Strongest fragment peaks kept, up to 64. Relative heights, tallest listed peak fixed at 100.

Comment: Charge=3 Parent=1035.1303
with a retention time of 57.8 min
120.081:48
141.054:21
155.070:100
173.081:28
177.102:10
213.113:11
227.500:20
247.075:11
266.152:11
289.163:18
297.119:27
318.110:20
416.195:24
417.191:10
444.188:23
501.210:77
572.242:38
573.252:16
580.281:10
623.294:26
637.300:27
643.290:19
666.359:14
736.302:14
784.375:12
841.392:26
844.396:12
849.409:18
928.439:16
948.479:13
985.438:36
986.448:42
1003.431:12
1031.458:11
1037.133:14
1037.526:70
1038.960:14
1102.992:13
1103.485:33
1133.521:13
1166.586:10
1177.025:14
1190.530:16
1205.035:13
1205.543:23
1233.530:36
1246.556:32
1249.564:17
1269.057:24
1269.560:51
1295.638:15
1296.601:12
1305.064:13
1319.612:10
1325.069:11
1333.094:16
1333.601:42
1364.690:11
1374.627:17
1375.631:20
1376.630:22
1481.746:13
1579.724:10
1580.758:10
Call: QGAGFGAAGGFGAAGGFGSGFGAGGFGSGFGGSFGGR (0.90)
Mods: none | Molecular formula: C139H187N41O42 | Protein's organism: Bos taurus | Observed mass: 3102.369 Da | Stretches of unproven order: Q1-F21, G22-A23, G24-F26, G32-F34, G35-R37
Marked peaks: {"Imm-F": 120.081, "y3": 289.163, "b4-NH3": 297.119, "b5-NH3": 444.188, "b6-NH3": 501.210, "b7-NH3": 572.242, "y6": 580.281, "y7": 637.300, "b8-NH3": 643.290, "y8": 784.375, "y9": 841.392, "y10": 928.439, "y11": 985.438, "y11 isotope": 986.448, "b13-H2O": 1031.458, "b14-NH3": 1103.485, "y14": 1246.556, "y30-NH3++": 1249.564, "y16": 1374.627, "y16 isotope": 1375.631, "y16 2nd isotope": 1376.630}

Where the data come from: Species sampled: Bos taurus. Recorded for this sample: strain: Holstein; material: rumen epithelium. The protease used was trypsin. Instrument used: Q Exactive HF. Fragmentation used: HCD.